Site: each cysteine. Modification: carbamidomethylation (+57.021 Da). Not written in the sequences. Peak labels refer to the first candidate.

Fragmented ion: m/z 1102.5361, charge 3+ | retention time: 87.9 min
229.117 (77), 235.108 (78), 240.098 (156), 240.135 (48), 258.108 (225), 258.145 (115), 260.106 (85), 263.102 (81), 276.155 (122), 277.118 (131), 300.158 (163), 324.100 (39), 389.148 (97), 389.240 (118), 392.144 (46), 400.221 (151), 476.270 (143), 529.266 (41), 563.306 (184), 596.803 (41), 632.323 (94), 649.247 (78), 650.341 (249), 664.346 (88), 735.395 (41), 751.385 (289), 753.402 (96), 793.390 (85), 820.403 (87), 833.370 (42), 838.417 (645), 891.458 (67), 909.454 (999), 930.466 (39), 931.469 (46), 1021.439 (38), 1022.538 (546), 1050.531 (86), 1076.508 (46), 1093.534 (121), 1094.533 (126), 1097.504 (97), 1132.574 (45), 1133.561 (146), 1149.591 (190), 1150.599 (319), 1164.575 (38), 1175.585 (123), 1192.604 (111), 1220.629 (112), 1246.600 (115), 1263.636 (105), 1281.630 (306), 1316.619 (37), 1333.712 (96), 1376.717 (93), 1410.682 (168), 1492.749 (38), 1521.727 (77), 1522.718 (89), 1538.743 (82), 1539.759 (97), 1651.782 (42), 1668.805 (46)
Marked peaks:
mz,ion
276.155,y2 +EK
389.240,y3 +L
476.270,y4 +S
563.306,y5 +S
650.341,y6 +S
751.385,y7 +T
838.417,y8 +S
909.454,y9 +A
1022.538,y10 +I
1150.599,y11 +Q
1281.630,y12 +M
1410.682,y13 +E
1538.743,y14 +Q
229.117,b2 +DI
400.221,b3 +K[+43.0058]
529.266,b4 +E
930.466,b7 +KLC
1093.534,b8 +Y
1192.604,b9 +V
596.803,b9++
1263.636,b10 +A
632.323,b10++
1376.717,b11 +L
258.145,y2-H2O
820.403,y8-H2O
1132.574,y11-H2O
1133.561,y11-NH3
1521.727,y14-NH3
1316.619,y23-NH3++
753.402,b6-NH3
1076.508,b8-NH3
1175.585,b9-NH3
1246.600,b10-NH3
235.108,internal-DF-CO
240.098,internal-EQ-H2O
258.108,internal-EQ
260.106,internal-MQ
263.102,internal-DF
277.118,internal-FE
300.158,internal-ALD
324.100,internal-CY
389.148,internal-QEM
392.144,internal-DFE
931.469,b7 M+1
1094.533,b8 M+1
1522.718,y14-NH3 M+1
1539.759,y14 M+1
Matches:
  DIK[+43.0058]EKLCYVALDFEQEMQIASTSSSLEK	very likely
PTMs: carbamylation on K3 | Calculated mass: 3304.5843 Da | Share of listed intensity explained: 86% | Bond coverage: 21 of 27 | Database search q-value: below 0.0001 | Protein: Actin (DPMN_090958, A0A9D4QYS5) | Protein positions: 212-239 | Observed mass: 3304.586 Da

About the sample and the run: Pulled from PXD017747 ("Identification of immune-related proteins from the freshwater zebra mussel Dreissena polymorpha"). Sample source (organism): Dreissena polymorpha. enzyme=trypsin. These spectra were measured on Q Exactive HF.